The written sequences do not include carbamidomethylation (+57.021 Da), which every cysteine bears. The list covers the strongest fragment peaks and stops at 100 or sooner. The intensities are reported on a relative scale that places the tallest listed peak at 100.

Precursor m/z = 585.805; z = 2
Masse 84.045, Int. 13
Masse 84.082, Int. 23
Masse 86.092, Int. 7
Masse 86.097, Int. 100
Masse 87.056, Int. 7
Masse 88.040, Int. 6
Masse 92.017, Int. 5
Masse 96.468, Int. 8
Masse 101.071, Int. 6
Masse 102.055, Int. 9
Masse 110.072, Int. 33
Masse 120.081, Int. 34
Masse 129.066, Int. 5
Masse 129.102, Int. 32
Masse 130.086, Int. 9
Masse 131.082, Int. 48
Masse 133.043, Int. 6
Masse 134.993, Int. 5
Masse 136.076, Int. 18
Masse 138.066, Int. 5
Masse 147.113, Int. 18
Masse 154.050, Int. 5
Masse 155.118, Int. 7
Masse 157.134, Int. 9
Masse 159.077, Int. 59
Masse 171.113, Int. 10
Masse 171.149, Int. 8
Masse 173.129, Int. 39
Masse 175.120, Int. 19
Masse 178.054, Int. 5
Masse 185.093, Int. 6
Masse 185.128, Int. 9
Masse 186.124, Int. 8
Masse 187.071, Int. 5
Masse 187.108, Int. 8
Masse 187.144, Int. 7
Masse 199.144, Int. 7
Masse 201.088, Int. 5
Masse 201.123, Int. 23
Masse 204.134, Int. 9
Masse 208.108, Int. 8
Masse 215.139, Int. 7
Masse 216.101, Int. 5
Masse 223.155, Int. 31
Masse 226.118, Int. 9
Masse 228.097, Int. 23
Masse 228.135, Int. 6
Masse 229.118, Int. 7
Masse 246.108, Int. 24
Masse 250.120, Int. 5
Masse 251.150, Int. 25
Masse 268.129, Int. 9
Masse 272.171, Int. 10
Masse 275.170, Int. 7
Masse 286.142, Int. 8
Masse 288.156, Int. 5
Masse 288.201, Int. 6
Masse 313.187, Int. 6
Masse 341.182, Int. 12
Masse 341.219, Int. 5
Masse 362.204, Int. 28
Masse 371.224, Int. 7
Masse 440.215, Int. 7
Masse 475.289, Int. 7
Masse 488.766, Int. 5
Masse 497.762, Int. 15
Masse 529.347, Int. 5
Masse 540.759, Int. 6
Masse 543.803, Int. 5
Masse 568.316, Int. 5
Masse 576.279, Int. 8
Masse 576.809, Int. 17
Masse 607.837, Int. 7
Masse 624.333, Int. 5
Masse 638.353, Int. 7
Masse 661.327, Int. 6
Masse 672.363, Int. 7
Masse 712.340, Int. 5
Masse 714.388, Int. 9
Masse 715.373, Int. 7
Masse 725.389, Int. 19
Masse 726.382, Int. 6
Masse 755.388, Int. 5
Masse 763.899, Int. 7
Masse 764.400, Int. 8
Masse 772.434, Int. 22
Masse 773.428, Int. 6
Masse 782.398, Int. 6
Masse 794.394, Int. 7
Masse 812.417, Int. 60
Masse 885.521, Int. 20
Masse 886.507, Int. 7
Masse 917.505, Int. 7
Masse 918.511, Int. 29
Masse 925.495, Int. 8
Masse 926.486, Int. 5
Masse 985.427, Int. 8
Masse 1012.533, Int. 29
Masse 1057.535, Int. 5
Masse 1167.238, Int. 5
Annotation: 147.11 (y1 +K), 204.13 (y2 +G), 275.17 (y3 +A), 362.20 (y4 +S), 475.29 (y5 +I), 638.35 (y6 +Y), 725.39 (y7 +S), 812.42 (y8 +S), 925.50 (y9 +L), 1012.53 (y10 +S), 159.08 (b2 +SA), 246.11 (b3 +S), 129.10 (y1-H2O), 130.09 (y1-NH3), 186.12 (y2-H2O), 187.11 (y2-NH3), 497.76 (y10-H2O++), 228.10 (b3-H2O), 341.18 (b4-H2O), 131.08 (a2), 101.07 (AG-CO internal), 129.07 (AG internal), 173.13 (SL-CO internal), 201.12 (SL internal), 288.16 (SLS internal), 84.08 (immonium K-NH3), 86.10 (immonium L/I), 136.08 (immonium Y)
ID: SASLSSYISAGK (near certain)
Modified residues: none
Elemental formula: C50H83N13O19
Monoisotopic mass: 1169.5928 Da
Intensity explained: 50%
Bonds covered: 10 of 11
Protein match: Mvk-1 (WBGene00104011, A0A2A6CI91)
Location: 507-518
Organism: Pristionchus pacificus
Stretches of unproven order: S1-A2

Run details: Species in the dataset: Caenorhabditis briggsae and Pristionchus pacificus. The sample: material: whole animals (gravid adults); genotype: wild type; treatment: IgG control (rabbit IgG); time: adult; extract: immunoprecipitation. Digested with trypsin. The mass spectrometer used was Q Exactive Plus, with HCD as the fragmentation method.